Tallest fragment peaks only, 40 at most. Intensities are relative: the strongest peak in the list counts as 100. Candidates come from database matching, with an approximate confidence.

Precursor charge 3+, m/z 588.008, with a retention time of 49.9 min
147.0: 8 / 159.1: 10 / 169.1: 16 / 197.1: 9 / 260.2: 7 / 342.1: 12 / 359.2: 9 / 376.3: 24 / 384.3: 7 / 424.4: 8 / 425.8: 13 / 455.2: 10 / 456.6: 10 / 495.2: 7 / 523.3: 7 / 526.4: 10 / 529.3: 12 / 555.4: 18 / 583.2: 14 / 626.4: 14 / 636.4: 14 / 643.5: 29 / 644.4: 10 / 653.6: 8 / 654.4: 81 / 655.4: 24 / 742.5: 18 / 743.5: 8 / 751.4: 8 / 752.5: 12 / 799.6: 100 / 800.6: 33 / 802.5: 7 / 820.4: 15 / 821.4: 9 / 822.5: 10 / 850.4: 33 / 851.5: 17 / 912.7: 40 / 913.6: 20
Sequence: PDELAGAPVLGVNGLVIK
Estimated probability: 99%
Modified residues: none | Matched intensity: 79% | Backbone bonds with an ion: 14 of 17 | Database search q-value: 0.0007 | Protein's organism: Ruminiclostridium cellulolyticum | Specificity: one end was not made by the enzyme | Stretches of unproven order: P1-E3, G14-L15
Explained peaks: 147.0 -> y1; 260.2 -> y2; 342.1 -> b3; 359.2 -> y3; 376.3 -> b8(2+); 425.8 -> b9(2+); 455.2 -> b4; 526.4 -> b5; 529.3 -> y5; 583.2 -> b6; 626.4 -> y6-NH3 or a7; 636.4 -> b7-H2O; 643.5 -> y6; 644.4 -> y6 13C; 654.4 -> b7; 655.4 -> b7 13C; 742.5 -> y7; 743.5 -> y7 13C; 751.4 -> b8; 799.6 -> y8; 800.6 -> y8 13C; 850.4 -> b9; 851.5 -> b9 13C; 912.7 -> y9; 913.6 -> y9 13C

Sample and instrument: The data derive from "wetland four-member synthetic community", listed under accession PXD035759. Conditions of this sample: organism: Ruminiclostridium cellulolyticum + Desulfovibrio vulgaris + Methanospirillum hungatei + Methanosaeta concilii; strain: H10 + Hildenborough + JF-1 + GP6; material: cells (quad-culture cell pellet); medium: modified VM medium with 10 g/L cellulose. For digestion, trypsin was used. MS instrument: LTQ Orbitrap Elite | fragmentation: HCD. Fragment m/z values are accurate only to about 0.5.